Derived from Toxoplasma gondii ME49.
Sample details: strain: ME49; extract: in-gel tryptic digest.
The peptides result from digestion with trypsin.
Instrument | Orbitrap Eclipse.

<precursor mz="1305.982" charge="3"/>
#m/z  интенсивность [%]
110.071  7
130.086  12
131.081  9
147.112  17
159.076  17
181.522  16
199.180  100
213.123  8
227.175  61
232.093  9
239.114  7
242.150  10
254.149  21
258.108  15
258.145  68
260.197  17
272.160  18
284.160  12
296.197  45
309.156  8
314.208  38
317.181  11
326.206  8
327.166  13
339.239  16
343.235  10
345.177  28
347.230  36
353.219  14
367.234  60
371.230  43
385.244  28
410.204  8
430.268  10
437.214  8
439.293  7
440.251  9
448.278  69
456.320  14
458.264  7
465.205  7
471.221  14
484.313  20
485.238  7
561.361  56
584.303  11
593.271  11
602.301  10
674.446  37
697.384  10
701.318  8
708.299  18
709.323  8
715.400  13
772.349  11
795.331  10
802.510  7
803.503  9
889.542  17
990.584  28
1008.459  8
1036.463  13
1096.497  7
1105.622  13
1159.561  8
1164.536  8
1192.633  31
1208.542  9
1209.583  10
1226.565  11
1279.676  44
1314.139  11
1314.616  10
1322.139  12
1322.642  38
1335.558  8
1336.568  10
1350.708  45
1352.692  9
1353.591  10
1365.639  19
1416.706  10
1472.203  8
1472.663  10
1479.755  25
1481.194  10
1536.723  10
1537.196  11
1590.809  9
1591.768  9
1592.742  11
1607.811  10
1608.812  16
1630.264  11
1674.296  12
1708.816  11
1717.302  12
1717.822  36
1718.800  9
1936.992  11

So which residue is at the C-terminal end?
K, that is, lysine.

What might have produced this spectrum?
LISAVSSGLQETSPETHQDSLQQEASSDTSQLLTSLK
Chance of being right: 99%
Competing matches: nothing close

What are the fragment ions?
110.071: imm(H)
130.086: y1-NH3+
131.081: int SA-CO
147.112: y1+
159.076: int SA
199.180: a2+
227.175: b2+
232.093: int SSG
239.114: int TH
242.150: int LQ
254.149: int ISA-H2O
258.108: int QE
258.145: int SAV
260.197: y2+
272.160: int ISA
296.197: b3-H2O+
314.208: b3+
345.177: int SAVS
347.230: y3+
367.234: b4-H2O+
371.230: int ISAV
385.244: b4+
430.268: y4-H2O+
448.278: y4+
456.320: a5+
484.313: b5+
561.361: y5+
593.271: int PETHQ
674.446: y6+
697.384: b8-H2O+
708.299: int PETHQD
715.400: b8+
802.510: y7+
889.542: y8+
990.584: y9+
1105.622: y10+
1192.633: y11+
1279.676: y12+
1322.139: y24++
1350.708: y13+
1472.203: y27-NH3++
1479.755: y14+
1607.811: y15+
1608.812: y15+ iso1

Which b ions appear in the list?
b2, b3, b4, b5 and b8.

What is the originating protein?
Uncharacterized protein (TGME49_217680, S8EUV4), residues 240 to 276.